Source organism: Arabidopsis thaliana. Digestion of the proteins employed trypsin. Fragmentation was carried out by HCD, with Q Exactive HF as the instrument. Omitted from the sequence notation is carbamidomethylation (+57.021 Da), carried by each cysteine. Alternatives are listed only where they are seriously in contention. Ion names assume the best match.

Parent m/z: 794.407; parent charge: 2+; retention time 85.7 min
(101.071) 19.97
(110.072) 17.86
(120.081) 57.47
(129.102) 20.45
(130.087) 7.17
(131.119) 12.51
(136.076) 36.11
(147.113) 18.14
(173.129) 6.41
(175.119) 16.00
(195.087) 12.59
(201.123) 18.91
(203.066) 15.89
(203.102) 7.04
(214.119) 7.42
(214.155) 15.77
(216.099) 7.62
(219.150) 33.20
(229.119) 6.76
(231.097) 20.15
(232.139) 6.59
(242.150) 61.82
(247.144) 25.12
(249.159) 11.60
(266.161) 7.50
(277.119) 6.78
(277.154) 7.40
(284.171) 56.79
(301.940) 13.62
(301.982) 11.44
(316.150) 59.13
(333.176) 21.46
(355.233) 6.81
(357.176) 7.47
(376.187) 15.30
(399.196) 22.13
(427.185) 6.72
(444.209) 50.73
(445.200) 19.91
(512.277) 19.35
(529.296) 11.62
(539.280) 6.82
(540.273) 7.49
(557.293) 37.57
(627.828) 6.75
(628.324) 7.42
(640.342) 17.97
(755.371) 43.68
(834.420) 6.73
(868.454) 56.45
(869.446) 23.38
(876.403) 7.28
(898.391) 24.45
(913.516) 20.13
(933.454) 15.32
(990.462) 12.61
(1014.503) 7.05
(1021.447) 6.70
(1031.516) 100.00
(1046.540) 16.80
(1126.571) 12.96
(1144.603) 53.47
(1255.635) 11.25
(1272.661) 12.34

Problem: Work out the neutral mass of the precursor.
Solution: Take the m/z, subtract 1.00728, multiply what remains by 2, and you get 1586.799 Da.

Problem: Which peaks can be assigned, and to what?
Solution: 147.113: y1 | 284.171: y2 | 399.196: y3 | 512.277: y4 | 640.342: y5 | 755.371: y6 | 868.454: y7 | 1031.516: y8 | 1144.603: y9 | 1272.661: y10 | 203.066: b2 | 316.150: b3 | 444.209: b4 | 557.293: b5 | 129.102: y1-H2O | 130.087: y1-NH3 | 266.161: y2-H2O | 1255.635: y10-NH3 | 627.828: y10-H2O^2+ | 628.324: y10-NH3^2+ | 427.185: b4-NH3 | 539.280: b5-H2O | 529.296: a5 | 201.123: int DI-CO | 214.155: int IQ-CO | 229.119: int DI | 242.150: int IQ | 249.159: int LY-CO | 277.154: int LY | 355.233: int IQL | 357.176: int DIQ | 101.071: imm. Q | 110.072: imm. H | 136.076: imm. Y

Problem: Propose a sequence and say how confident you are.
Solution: SDIQLYLDQLDHK (99%)

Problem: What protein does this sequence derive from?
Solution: Protein trichome birefringence-like 26 (TBL26, O04621), residues 225 to 237 (other genes whose proteins hold it: 3).

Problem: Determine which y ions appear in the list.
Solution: y1, y2, y3, y4, y5, y6, y7, y8, y9 and y10.

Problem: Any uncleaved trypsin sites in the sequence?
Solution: Count: 0.